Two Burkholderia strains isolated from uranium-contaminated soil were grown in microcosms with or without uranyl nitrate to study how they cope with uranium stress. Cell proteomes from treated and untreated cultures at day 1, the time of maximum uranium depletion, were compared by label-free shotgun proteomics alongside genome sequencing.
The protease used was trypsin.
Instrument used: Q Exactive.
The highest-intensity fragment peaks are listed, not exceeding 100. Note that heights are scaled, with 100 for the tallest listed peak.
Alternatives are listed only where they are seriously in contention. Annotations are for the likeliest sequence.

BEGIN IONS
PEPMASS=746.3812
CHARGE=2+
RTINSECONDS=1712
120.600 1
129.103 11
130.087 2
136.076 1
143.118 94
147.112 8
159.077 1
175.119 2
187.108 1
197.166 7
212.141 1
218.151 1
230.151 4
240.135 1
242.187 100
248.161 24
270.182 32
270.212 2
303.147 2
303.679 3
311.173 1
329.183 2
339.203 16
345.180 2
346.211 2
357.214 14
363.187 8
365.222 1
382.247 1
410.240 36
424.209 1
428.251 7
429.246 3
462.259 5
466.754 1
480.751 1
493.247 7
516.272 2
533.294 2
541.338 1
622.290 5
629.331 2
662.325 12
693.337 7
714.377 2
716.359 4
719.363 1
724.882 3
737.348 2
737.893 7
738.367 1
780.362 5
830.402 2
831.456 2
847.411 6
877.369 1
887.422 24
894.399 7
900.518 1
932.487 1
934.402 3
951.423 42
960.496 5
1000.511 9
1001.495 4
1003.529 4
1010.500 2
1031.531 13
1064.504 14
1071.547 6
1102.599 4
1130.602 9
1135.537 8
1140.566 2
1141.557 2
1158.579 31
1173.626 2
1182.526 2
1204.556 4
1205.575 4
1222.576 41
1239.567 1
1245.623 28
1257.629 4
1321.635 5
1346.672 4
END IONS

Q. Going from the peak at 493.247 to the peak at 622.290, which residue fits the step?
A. Between the peaks lies a gap of 129.043, matching glutamate (E), for which the residue mass is 129.043.

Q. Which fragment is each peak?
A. y1 +K (147.112), y2 +A (218.151), y3 +Q (346.211), y4 +M[Oxidation] (493.247), y5 +E (622.290), y6 +A (693.337), y7 +S (780.362), y8 +N (894.399), y9 +G (951.423), y10 +I (1064.504), y11 +A (1135.537), y12 +S (1222.576), y13 +V (1321.635), b2 +[Carbamidomethyl]-LV (270.182), b3 +S (357.214), b4 +A (428.251), b5 +I (541.338), y1-H2O (129.103), y1-NH3 (130.087), y3-NH3 (329.183), y4-CH4SO (429.246), y6-CH4SO (629.331), y7-CH4SO (716.359), y8-CH4SO (830.402), y8-NH3 (877.369), y9-CH4SO (887.422), y9-NH3 (934.402), y10-CH4SO (1000.511), y11-CH4SO (1071.547), y12-CH4SO (1158.579), y12-H2O (1204.556), b3-H2O (339.203), b4-H2O (410.240), a1 (143.118), a2 (242.187), precursor-CH4SO(2+) (714.377), SA internal (159.077), VS internal (187.108)

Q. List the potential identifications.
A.
#1 [Carbamidomethyl]-LVSAIGNSAEM[Oxidation]QAK (fairly confident)